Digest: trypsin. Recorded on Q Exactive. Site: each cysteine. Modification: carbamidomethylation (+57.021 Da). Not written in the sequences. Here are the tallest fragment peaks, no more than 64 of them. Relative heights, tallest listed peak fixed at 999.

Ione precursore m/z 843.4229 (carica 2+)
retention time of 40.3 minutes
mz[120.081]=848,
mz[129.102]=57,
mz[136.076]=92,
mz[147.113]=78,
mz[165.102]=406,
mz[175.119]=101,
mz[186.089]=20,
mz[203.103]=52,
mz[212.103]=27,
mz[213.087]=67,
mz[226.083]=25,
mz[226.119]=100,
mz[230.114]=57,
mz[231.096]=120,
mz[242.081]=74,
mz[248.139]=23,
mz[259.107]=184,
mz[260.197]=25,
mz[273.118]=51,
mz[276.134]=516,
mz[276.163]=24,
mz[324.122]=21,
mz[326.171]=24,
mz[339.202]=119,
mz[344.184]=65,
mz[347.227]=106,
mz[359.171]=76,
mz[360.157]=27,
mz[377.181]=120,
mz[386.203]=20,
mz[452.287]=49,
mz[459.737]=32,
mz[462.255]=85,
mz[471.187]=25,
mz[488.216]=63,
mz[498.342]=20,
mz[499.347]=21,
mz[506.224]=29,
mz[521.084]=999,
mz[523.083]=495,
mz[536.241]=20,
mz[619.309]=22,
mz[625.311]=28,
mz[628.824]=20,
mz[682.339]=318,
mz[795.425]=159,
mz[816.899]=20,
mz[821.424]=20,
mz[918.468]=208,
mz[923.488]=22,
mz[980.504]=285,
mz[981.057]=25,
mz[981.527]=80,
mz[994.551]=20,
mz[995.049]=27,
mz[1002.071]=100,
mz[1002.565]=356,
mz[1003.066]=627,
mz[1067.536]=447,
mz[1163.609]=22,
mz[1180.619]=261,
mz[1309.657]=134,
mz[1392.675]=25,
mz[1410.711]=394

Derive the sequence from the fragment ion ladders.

The uncharged mass of the precursor at m/z 843.4229 (2+) is 1684.831 Da.

From the C-terminus, the y series, with water plus one proton (19.018) as its origin:
y1 147.113: +128.095 = K
y2 260.197: +113.084 = L/I
y3 347.227: +87.030 = S
y4 462.255: +115.028 = D
y6 682.339: +220.084 = a gap (could be G + Y, in either order)
y7 795.425: +113.086 = L/I
y8 923.488: +128.063 = Q
y9 980.504: +57.016 = G
y10 1067.536: +87.032 = S
y11 1180.619: +113.083 = L/I
y12 1309.657: +129.038 = E
y13 1410.711: +101.054 = T
Last y ion to whole peptide (MH+): 275.13 = a gap (could be F + Q, or K + M(+15.99), in either order)

b ions in order from the N-terminus, measured from a proton (1.007):
b2 276.134: +275.127 = a gap (could be F + Q, or K + M(+15.99), in either order)
b3 377.181: +101.047 = T
b4 506.224: +129.043 = E
b5 619.309: +113.085 = L/I

That gives <gap 275.127>TELSGQL<gap 220.084>DSLK; these steps do not settle the rest. Mass does not tell L from I, so L stands for either.

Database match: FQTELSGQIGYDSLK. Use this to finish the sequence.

FQ weighs 275.127, for the gap of 275.127.
GY weighs 220.085, for the gap of 220.084.
The whole peptide comes to 1684.831 Da, against 1684.831 measured.

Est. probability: 99%
Annotated peaks:
F immonium 120.081
y1-H2O 129.102
Y immonium 136.076
y1 147.113
int TE-CO 203.103
int QT-H2O 212.103
int TE-H2O 213.087
int QT 230.114
int TE 231.096
a2 248.139
b2-NH3 259.107
y2 260.197
int SGQ 273.118
b2 276.134
int TEL-H2O 326.171
int TEL 344.184
y3 347.227
b3-H2O 359.171
b3-NH3 360.157
b3 377.181
int LSGQ 386.203
y4 462.255
b4-H2O 488.216
b4 506.224
b5 619.309
y6 682.339
y7 795.425
y8 923.488
y9 980.504
y10 1067.536
y11 1180.619
y12 1309.657
y13 1410.711